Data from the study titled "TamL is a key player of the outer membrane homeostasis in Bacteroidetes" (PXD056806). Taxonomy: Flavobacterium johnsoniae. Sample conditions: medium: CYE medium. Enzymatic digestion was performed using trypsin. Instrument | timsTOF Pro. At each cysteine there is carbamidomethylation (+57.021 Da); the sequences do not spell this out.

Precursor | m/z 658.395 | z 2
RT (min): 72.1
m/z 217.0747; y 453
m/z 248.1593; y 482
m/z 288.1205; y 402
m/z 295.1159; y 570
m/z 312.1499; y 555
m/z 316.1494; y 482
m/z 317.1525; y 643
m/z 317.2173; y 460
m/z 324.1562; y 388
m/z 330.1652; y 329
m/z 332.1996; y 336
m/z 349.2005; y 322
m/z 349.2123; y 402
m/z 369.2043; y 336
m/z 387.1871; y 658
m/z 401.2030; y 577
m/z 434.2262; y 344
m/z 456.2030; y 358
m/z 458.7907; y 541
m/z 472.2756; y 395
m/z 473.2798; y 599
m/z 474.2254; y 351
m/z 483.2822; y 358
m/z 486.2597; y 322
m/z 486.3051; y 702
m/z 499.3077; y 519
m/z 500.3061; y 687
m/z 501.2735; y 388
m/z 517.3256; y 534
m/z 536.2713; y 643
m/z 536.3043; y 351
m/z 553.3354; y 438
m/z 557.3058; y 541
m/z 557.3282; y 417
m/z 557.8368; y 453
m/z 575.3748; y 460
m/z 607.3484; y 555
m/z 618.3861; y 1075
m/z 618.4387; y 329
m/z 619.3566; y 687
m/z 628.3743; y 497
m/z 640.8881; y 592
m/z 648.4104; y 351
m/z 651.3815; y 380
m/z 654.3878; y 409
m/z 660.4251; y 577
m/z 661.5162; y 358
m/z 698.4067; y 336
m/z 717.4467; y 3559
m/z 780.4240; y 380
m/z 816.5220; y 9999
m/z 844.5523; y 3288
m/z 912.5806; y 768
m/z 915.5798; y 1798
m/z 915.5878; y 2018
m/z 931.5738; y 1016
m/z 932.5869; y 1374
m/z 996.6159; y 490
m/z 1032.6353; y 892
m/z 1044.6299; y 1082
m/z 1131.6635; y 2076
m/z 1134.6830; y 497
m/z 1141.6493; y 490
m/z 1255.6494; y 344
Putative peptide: EISAVVGVSKAKK
Probability correct: 70%
Fragment matches: 312.1499 (b3-18); 330.1652 (b3); 401.2030 (b4); 816.5220 (y8); 915.5878 (y9)